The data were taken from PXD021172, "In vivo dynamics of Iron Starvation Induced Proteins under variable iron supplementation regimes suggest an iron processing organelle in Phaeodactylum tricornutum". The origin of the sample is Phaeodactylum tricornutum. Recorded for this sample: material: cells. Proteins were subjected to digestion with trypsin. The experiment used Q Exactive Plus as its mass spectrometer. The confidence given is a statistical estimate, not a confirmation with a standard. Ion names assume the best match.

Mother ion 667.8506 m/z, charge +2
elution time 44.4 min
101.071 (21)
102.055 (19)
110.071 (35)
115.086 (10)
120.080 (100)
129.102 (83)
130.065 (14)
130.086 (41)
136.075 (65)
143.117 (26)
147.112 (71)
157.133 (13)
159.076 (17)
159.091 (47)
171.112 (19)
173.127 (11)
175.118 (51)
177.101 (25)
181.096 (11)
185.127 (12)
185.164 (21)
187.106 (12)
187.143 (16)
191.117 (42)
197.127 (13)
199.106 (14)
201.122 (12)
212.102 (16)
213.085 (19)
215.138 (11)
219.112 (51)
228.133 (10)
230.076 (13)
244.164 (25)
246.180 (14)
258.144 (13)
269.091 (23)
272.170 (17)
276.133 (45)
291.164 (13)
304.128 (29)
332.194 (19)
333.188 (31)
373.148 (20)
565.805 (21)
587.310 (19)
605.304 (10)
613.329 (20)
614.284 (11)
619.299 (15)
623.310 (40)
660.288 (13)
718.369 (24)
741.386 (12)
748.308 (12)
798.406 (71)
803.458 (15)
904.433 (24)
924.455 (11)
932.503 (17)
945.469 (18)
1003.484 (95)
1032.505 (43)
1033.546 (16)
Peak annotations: no ion series assigned
ID: unknown